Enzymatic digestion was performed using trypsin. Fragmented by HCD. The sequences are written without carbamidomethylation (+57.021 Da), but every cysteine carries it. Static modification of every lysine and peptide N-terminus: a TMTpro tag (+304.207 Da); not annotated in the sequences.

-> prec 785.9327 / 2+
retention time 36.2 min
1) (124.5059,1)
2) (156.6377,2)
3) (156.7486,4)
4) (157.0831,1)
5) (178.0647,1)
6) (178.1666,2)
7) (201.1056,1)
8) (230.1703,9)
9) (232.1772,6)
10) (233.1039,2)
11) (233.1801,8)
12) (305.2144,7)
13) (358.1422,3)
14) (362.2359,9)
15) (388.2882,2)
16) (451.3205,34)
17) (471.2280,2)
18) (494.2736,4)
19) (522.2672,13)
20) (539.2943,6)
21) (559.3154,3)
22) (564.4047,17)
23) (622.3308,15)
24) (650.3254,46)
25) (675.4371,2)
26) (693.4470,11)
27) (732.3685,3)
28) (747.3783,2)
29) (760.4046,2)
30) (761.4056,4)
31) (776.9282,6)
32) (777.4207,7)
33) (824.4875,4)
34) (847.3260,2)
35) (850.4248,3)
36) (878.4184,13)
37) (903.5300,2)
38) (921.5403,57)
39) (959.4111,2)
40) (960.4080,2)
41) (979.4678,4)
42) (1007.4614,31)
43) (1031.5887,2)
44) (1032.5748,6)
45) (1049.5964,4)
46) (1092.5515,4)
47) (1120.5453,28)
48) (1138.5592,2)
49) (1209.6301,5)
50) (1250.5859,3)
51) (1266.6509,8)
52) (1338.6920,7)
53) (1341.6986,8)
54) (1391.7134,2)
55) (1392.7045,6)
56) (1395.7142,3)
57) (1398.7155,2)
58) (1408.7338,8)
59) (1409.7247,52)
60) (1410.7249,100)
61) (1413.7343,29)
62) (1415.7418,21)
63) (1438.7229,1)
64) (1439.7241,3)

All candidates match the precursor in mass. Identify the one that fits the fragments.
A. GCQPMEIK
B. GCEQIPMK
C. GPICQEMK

Best fit: A

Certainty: almost certain
Interpreted peaks: 451.32 (y1) | 564.40 (y2) | 693.45 (y3) | 824.49 (y4) | 921.54 (y5) | 1049.60 (y6) | 1209.63 (y7) | 362.24 (b1) | 522.27 (b2) | 650.33 (b3) | 747.38 (b4) | 878.42 (b5) | 1007.46 (b6) | 1120.55 (b7) | 675.44 (y3-18) | 903.53 (y5-18) | 1031.59 (y6-18) | 1032.57 (y6-17) | 494.27 (a2) | 622.33 (a3) | 850.42 (a5) | 979.47 (a6) | 1092.55 (a7) | 776.93 (precursor-18^2) | 777.42 (precursor-17^2) | 358.14 (int. PME) | 471.23 (int. PMEI) | 305.21 (tag ion)